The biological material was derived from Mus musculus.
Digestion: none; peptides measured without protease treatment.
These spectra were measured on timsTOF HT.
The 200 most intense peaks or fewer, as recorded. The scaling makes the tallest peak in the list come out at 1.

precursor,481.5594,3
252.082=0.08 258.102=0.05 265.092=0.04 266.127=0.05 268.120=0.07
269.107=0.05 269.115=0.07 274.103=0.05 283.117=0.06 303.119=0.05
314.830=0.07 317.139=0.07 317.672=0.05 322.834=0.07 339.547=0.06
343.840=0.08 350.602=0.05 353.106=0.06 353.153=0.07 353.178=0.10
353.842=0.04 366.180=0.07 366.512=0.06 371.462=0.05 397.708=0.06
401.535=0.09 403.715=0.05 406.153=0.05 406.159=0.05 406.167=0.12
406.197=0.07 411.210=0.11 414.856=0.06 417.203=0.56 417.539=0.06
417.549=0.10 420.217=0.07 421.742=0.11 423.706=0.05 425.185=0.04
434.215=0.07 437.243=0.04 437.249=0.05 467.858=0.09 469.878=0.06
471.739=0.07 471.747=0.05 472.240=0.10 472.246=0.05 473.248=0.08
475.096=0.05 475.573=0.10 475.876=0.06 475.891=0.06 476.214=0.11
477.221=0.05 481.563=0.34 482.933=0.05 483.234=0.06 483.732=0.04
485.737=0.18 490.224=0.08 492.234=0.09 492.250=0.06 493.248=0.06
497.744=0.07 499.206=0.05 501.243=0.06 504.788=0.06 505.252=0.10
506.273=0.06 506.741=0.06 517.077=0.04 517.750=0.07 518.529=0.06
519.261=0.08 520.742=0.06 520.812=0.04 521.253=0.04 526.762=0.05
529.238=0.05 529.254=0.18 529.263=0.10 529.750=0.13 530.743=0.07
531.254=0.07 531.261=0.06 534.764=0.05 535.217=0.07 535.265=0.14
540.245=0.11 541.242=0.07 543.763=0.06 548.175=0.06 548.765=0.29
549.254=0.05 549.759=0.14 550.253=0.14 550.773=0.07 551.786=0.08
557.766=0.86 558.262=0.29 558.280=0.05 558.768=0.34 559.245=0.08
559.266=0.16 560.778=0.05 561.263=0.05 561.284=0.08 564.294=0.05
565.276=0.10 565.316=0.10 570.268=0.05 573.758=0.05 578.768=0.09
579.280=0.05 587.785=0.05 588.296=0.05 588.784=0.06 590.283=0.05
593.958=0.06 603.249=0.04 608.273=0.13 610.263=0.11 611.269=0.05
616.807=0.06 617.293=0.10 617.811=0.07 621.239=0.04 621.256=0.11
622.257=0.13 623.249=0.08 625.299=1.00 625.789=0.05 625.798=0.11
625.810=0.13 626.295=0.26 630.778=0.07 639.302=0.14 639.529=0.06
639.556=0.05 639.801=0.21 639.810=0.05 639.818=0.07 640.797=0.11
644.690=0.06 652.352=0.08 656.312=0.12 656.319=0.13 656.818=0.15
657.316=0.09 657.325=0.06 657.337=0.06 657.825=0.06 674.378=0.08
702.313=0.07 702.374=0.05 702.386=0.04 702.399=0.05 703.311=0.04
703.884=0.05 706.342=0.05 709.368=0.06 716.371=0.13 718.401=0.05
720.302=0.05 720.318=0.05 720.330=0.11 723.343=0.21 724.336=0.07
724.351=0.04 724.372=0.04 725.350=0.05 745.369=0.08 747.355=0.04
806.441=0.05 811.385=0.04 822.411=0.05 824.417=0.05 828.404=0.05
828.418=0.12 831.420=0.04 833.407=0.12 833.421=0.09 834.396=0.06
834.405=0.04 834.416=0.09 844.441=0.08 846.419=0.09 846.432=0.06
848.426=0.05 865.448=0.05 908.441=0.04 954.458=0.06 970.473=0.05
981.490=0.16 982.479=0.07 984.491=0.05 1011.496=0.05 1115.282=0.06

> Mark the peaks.
269.107: b2, 353.178: y6-H2O++, 406.167: b3, 417.203: b7++, 437.249: internal SVLH, 475.891: precursor-NH3+++, 481.563: precursor+++, 485.737: b8++, 519.261: y9++, 520.742: b9-NH3++, 529.254: b9++, 548.765: b10-H2O++, 549.254: b10-NH3++, 557.766: b10++, 579.280: y10-NH3++, 587.785: y10++, 603.249: b5-H2O, 610.263: y5, 611.269: y5 isotope, 621.256: b5, 630.778: b11-NH3++, 639.302: b11++, 639.801: b11++ isotope, 656.312: y11++, 656.818: y11++ isotope, 657.316: y11++ 2nd isotope, 657.325: y11++ 2nd isotope, 657.825: y11++ 3rd isotope, 702.313: b6-H2O, 720.330: b6, 723.343: y6, 724.351: y6 isotope, 822.411: y7, 833.407: b7, 834.405: b7 isotope, 970.473: b8

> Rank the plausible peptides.
1) MHHQSVLHSGYF (prob. 0.99)

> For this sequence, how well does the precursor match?
The deviation from the calculated m/z of 481.5593 is +0.2 ppm.